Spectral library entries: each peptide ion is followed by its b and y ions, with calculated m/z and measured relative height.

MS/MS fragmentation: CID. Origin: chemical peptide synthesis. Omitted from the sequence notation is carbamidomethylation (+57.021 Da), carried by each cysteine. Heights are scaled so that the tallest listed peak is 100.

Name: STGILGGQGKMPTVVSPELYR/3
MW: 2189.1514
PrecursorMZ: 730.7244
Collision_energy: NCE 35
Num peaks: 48
226.137 4 y_3++
246.108 2 b_3
338.182 1 y_2
339.184 8 y_5++
359.193 7 b_4
382.701 6 y_6++
432.235 2 y_7++
450.251 3 b_10++
451.266 5 y_3
472.277 17 b_5
481.769 1 y_8++
515.771 7 b_11++
529.298 6 b_6
532.293 3 y_9++
564.298 5 b_12++
580.819 32 y_10++
586.320 8 b_7
614.821 6 b_13++
646.339 20 y_11++
664.356 37 b_14++
677.362 60 y_5
710.387 21 y_12++
713.890 100 b_15++
714.378 54 b_8
738.898 6 y_13++
757.406 27 b_16++
764.394 72 y_6
771.400 5 b_9
802.927 8 y_14++
805.932 4 b_17++
831.438 13 y_15++
863.462 57 y_7
870.453 5 b_18++
899.495 15 b_10
916.490 29 y_17++
926.995 6 b_19++
962.531 10 y_8
1001.543 10 y_19++
1008.527 10 b_20++
1030.535 41 b_11
1063.578 6 y_9
1127.588 1 b_12
1160.631 11 y_10
1228.635 2 b_13
1291.672 1 y_11
1327.704 1 b_14
1426.772 2 b_15
1513.804 1 b_16

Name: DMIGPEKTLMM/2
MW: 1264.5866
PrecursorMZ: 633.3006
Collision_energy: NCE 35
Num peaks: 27
247.075 19 b_2
281.099 35 y_2
312.166 1 y_5++
360.159 14 b_3
376.688 1 y_6++
386.189 1 b_7++
394.183 3 y_3
417.180 10 b_4
425.214 7 y_7++
436.713 1 b_8++
453.725 2 y_8++
493.255 13 b_9++
495.231 3 y_4
510.267 45 y_9++
514.233 1 b_5
558.775 80 b_10++
575.787 2 y_10++
623.326 4 y_5
643.276 3 b_6
752.368 1 y_6
771.371 5 b_7
849.421 36 y_7
872.418 11 b_8
906.442 83 y_8
985.502 100 b_9
1019.526 8 y_9
1116.543 75 b_10

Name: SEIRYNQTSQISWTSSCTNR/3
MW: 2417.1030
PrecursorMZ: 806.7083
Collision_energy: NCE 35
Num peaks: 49
289.162 6 y_2
319.140 1 y_5++
325.169 1 b_5++
330.166 1 b_3
382.190 6 b_6++
390.210 10 y_3
413.180 4 y_7++
446.220 4 b_7++
486.267 6 b_4
496.743 3 b_8++
506.219 10 y_8++
540.259 16 b_9++
550.240 37 y_4
604.289 23 b_10++
606.277 8 y_10++
637.272 75 y_5
649.330 6 b_5
660.831 86 b_11++
670.307 10 y_11++
704.347 71 b_12++
713.823 8 y_12++
724.304 100 y_6
763.373 15 b_6
764.346 18 y_13++
797.386 83 b_13++
825.352 89 y_7
847.910 80 b_14++
885.397 2 y_15++
891.426 63 b_15++
891.432 63 b_7
934.942 11 b_16++
966.929 10 y_16++
992.480 11 b_8
1011.431 62 y_8
1014.958 15 b_17++
1044.979 6 y_17++
1065.481 16 b_18++
1079.512 9 b_9
1098.463 80 y_9
1101.521 5 y_18++
1122.503 14 b_19++
1207.570 19 b_10
1211.547 14 y_10
1320.654 12 b_11
1339.606 3 y_11
1407.686 8 b_12
1426.638 1 y_12
1593.766 2 b_13
1781.845 1 b_15

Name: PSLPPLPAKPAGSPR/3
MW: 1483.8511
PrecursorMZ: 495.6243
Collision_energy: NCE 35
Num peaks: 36
175.119 1 y_1
180.106 1 y_3++
185.092 6 b_2
208.616 1 y_4++
244.135 1 y_5++
272.172 1 y_2
292.661 7 y_6++
298.176 9 b_3
356.709 2 y_7++
359.204 1 y_3
392.227 1 y_8++
395.229 3 b_4
416.225 3 y_4
440.754 7 y_9++
451.279 1 b_9++
487.262 4 y_5
535.324 2 b_11++
545.822 8 y_11++
563.835 1 b_12++
584.315 27 y_6
594.348 100 y_12++
605.366 10 b_6
607.351 1 b_13++
650.890 37 y_13++
655.877 1 b_14++
694.406 27 y_14++
702.419 1 b_7
712.410 1 y_7
773.456 7 b_8
783.447 1 y_8
880.500 2 y_9
901.551 2 b_9
993.584 1 y_10
1069.641 1 b_11
1090.637 1 y_11
1187.690 1 y_12

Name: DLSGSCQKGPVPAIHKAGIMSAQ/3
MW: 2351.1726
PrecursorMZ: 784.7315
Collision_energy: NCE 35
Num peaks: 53
229.118 2 b_2
305.146 3 y_3
316.150 1 b_3
373.172 1 b_4
403.215 1 y_8++
436.186 5 y_4
460.204 3 b_5
467.208 1 b_9++
471.745 9 y_9++
515.735 3 b_10++
528.287 5 y_10++
549.270 1 y_5
565.269 11 b_11++
606.292 3 y_6
612.332 49 y_12++
620.234 3 b_6
649.314 6 b_13++
677.329 9 y_7
710.392 7 y_14++
738.903 7 y_15++
748.293 10 b_7
774.385 9 b_15++
802.951 4 y_16++
805.424 14 y_8
838.433 13 b_16++
866.980 7 y_17++
873.951 9 b_17++
876.388 5 b_8
902.462 12 b_18++
933.409 8 b_9
942.483 21 y_9
946.995 14 y_18++
959.004 21 b_19++
990.511 16 y_19++
1019.022 16 y_20++
1024.524 31 b_20++
1030.462 3 b_10
1055.567 15 y_10
1062.538 27 y_21++
1068.040 9 b_21++
1103.559 100 b_22++
1119.080 1 y_22++
1126.604 3 y_11
1129.531 53 b_11
1223.656 16 y_12
1226.583 1 b_12
1297.620 2 b_13
1322.725 1 y_13
1410.705 5 b_14
1476.799 1 y_15
1547.763 1 b_15
1675.858 1 b_16
1892.983 1 y_18

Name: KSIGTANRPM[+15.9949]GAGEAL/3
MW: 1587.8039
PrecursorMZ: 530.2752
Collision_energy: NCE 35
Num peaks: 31
203.139 3 y_2
216.134 1 b_2
244.147 1 b_5++
329.218 1 b_3
332.182 1 y_3
336.687 1 b_7++
386.240 1 b_4
389.203 1 y_4
414.738 1 b_8++
459.229 1 y_9++
460.240 1 y_5
463.264 2 b_9++
516.251 1 y_10++
517.262 1 y_6
536.782 1 b_10++
551.769 1 y_11++
558.325 1 b_6
565.293 1 b_11++
600.811 4 b_12++
602.293 1 y_12++
629.322 1 b_13++
664.297 1 y_7
672.367 1 b_7
687.346 1 y_14++
693.843 47 b_14++
729.362 100 b_15++
761.350 1 y_8
828.469 1 b_8
917.451 1 y_9
925.521 1 b_9
1031.494 1 y_10

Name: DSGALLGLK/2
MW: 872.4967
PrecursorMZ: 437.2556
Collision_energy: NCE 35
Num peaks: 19
147.113 6 y_1
203.066 30 b_2
260.088 10 b_3
260.197 10 y_2
272.197 1 y_5++
307.715 1 y_6++
317.218 35 y_3
331.125 22 b_4
336.226 3 y_7++
379.742 8 y_8++
430.302 30 y_4
444.209 6 b_5
543.386 54 y_5
557.293 15 b_6
614.314 17 b_7
614.424 17 y_6
671.445 100 y_7
727.398 11 b_8
758.477 1 y_8

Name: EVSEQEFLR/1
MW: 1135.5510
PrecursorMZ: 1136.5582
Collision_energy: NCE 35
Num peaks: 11
435.271 59 y_3
445.193 3 b_4
564.314 13 y_4
573.251 5 b_5
692.373 100 y_5
702.294 8 b_6
821.415 10 y_6
849.362 5 b_7
908.447 6 y_7
962.447 2 b_8
1007.516 25 y_8